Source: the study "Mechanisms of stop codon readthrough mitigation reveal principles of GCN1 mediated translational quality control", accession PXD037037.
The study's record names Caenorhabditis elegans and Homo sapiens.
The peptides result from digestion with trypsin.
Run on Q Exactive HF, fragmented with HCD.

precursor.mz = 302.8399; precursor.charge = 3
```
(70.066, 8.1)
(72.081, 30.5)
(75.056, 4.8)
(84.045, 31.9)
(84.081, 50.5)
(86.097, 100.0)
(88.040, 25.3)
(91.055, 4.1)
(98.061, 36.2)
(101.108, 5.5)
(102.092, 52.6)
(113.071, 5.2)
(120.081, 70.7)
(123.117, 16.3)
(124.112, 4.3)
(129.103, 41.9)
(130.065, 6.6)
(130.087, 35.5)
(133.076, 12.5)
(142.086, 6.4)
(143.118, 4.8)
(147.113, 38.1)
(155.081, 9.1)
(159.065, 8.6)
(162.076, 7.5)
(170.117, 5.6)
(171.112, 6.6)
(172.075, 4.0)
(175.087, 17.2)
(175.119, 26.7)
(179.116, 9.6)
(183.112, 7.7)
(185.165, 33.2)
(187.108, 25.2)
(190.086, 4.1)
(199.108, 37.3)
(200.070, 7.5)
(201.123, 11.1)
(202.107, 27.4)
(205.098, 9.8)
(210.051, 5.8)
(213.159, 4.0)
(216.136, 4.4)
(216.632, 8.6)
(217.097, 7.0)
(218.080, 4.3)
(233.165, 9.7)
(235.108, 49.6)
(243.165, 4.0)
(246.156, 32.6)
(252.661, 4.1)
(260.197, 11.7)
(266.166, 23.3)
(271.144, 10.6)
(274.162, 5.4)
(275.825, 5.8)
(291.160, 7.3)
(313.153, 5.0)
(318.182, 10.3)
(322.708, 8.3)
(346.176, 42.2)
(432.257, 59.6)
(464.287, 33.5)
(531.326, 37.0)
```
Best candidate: DFLVK(+58.01)AR (likely)
Neutral mass: 905.498 Da
Peak labels:
* 72.081 = imm V
* 86.097 = imm L/I
* 88.040 = a1
* 120.081 = imm F
* 175.119 = y1
* 216.632 = y3 2+
* 235.108 = a2
* 246.156 = y2
* 266.166 = y4 2+
* 322.708 = y5 2+
* 432.257 = y3
* 531.326 = y4